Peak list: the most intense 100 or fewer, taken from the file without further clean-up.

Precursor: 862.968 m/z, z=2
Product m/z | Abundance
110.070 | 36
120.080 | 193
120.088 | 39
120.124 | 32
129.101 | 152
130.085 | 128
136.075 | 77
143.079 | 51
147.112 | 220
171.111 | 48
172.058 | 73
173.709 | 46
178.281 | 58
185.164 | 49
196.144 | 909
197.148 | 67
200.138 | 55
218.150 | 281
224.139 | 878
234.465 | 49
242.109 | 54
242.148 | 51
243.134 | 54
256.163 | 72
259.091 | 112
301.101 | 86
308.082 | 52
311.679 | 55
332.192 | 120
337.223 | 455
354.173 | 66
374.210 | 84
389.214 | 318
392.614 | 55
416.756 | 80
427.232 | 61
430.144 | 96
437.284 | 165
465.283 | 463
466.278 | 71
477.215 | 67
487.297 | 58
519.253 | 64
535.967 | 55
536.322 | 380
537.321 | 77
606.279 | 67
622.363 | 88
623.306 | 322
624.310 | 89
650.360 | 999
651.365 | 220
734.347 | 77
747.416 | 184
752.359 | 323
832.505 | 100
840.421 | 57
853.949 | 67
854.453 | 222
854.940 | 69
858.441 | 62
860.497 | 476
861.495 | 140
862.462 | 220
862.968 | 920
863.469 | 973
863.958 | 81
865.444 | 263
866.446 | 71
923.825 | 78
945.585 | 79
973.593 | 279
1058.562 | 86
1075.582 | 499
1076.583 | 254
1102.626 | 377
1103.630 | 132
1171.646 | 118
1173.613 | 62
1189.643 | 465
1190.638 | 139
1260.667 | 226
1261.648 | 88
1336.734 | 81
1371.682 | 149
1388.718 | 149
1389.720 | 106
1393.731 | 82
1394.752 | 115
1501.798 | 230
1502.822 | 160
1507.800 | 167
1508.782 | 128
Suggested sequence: no peptide assigned

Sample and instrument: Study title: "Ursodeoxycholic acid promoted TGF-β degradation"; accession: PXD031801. Sample organism: Mus musculus. Protease: trypsin. Peptides were fragmented with HCD and the spectra were recorded on Orbitrap Fusion Lumos.